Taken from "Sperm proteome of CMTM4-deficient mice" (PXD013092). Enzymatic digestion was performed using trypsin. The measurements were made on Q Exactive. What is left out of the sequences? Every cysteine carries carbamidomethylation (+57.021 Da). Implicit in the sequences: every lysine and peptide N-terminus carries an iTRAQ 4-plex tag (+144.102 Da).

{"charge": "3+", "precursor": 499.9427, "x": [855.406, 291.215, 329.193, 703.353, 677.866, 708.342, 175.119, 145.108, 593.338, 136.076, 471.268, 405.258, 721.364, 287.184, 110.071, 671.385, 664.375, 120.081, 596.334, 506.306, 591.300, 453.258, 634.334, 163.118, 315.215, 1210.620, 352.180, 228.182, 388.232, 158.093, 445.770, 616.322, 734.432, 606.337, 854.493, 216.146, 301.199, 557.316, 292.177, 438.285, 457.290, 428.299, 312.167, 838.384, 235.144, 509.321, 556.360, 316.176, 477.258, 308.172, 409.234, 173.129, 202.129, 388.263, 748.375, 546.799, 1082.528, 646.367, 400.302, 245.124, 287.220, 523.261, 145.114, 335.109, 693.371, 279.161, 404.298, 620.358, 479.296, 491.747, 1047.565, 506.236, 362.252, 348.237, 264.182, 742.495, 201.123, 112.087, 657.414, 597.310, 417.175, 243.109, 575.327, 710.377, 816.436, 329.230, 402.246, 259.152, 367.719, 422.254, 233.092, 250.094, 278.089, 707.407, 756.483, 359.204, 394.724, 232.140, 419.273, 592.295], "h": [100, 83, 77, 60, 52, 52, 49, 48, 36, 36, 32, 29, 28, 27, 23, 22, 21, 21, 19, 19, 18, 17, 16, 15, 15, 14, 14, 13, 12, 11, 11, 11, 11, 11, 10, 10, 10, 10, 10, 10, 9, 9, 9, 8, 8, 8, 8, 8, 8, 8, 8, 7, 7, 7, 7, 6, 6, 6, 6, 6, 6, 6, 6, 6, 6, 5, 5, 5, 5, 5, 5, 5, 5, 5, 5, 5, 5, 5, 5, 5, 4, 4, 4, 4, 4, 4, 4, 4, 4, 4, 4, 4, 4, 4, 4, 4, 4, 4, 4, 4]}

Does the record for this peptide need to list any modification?
No modification to report.

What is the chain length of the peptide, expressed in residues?
Peptide length = 12 residues.

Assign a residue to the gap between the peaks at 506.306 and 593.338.
Peak-to-peak difference 87.032; matches serine (S), residue mass 87.032.

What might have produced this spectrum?
1. AAPSYSLASTNK | 0.99

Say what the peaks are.
136.076: Imm-Y | 145.108: intact tag | 216.146: b1 | 287.184: b2 | 291.215: y1 | 388.232: y2-17 | 405.258: y2 | 453.258: b4-18 | 471.268: b4 | 506.306: y3 | 575.327: y4-18 | 593.338: y4 | 606.337: a5 | 616.322: b5-18 | 634.334: b5 | 646.367: y5-18 | 664.375: y5 | 693.371: a6 | 703.353: b6-18 | 721.364: b6 | 816.436: b7-18

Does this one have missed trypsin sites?
No site was missed.

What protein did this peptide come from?
Protein CIMAP1C (CIMAP1C, Q810P2), residues 177 to 188.